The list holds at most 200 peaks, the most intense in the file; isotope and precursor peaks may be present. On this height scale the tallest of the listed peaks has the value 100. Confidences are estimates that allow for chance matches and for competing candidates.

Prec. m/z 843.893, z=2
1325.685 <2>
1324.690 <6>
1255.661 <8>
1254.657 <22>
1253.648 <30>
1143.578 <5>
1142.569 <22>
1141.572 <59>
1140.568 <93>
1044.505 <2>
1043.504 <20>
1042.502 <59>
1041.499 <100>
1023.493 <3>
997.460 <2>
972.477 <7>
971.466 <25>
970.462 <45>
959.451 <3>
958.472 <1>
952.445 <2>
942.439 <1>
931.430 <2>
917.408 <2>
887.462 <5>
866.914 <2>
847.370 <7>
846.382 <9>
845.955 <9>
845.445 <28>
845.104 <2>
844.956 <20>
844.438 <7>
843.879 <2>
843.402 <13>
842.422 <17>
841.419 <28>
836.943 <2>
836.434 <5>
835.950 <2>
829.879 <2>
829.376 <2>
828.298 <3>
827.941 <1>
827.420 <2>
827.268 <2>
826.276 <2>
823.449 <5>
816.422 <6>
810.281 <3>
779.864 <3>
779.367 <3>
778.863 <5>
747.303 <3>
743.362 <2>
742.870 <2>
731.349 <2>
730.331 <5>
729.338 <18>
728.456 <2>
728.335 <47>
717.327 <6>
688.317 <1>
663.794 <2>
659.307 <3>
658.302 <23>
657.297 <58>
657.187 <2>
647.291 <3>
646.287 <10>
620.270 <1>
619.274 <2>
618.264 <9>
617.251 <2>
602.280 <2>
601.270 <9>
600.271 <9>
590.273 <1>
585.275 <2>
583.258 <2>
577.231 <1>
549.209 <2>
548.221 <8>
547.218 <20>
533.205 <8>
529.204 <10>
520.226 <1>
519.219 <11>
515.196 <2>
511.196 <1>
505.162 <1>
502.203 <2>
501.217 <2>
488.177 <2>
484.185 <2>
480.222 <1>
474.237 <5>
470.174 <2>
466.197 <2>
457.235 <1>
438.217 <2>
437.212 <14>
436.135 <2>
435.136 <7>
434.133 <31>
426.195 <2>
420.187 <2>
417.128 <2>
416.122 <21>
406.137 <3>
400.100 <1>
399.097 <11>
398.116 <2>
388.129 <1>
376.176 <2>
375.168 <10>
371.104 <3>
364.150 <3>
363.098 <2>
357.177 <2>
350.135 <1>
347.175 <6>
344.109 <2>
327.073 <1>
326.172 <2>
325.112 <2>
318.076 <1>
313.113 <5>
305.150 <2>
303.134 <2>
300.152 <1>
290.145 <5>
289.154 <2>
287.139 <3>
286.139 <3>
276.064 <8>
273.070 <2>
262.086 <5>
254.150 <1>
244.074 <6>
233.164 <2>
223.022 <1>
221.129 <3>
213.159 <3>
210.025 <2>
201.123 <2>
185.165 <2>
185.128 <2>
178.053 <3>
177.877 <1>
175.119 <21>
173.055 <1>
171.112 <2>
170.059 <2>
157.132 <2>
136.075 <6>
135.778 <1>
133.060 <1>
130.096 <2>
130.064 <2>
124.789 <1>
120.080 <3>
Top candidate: GDCSAIVAEIAGYFDR
Conf.: secure, 99%
Other possibilities: -
Modified residues: none | Formula: C73H111N19O25S | Monoisotopic mass: 1685.7719 Da | Matched intensity: 73% | Cleavages seen: 14 of 15 | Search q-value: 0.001 | Protein: C-phycocyanin beta subunit (cpcB, Q54714) | Location: 151-166 | Neutral mass: 1685.771 Da | Order taken from the database: G1-D2
Assigned peaks: 120.080 [Imm-F] | 136.075 [Imm-Y] | 157.132 [int(AI-CO)] | 171.112 [int(VA)] | 173.055 [b2] | 175.119 [y1] | 185.128 [int(AI)] | 185.165 [int(IV-CO)] | 213.159 [int(IV)] | 244.074 [int(CSA-H2O)] | 262.086 [int(CSA)] | 276.064 [b3] | 290.145 [y2] | 363.098 [b4] | 375.168 [int(CSAI)] | 406.137 [a5] | 416.122 [b5-H2O] | 417.128 [b5-H2O iso1] | 420.187 [y3-NH3] | 434.133 [b5] | 435.136 [b5 iso1] | 436.135 [b5 iso2] | 437.212 [y3] | 438.217 [y3 iso1] | 529.204 [b6-H2O] | 547.218 [b6] | 548.221 [b6 iso1] | 600.271 [y4] | 646.287 [b7] | 647.291 [b7 iso1] | 657.297 [y5] | 658.302 [y5 iso1] | 659.307 [y5 iso2] | 717.327 [b8] | 728.335 [y6] | 729.338 [y6 iso1] | 841.419 [y7] | 842.422 [y7 iso1] | 952.445 [y8-H2O] | 959.451 [b10] | 970.462 [y8] | 971.466 [y8 iso1] | 972.477 [y8 iso2] | 1023.493 [y9-H2O] | 1041.499 [y9] | 1042.502 [y9 iso1] | 1043.504 [y9 iso2] | 1044.505 [y9 iso3] | 1140.568 [y10] | 1141.572 [y10 iso1] | 1142.569 [y10 iso2] | 1143.578 [y10 iso3] | 1253.648 [y11] | 1254.657 [y11 iso1] | 1255.661 [y11 iso2] | 1324.690 [y12] | 1325.685 [y12 iso1]

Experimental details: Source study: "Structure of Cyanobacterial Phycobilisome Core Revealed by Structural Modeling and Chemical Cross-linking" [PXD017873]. Source organism: Synechocystis sp. PCC 6803 substr. GT-S. Conditions of this sample: treatment: BS3 chemical cross-linking. Digestion protease: trypsin. The mass spectrometer was Q Exactive HF.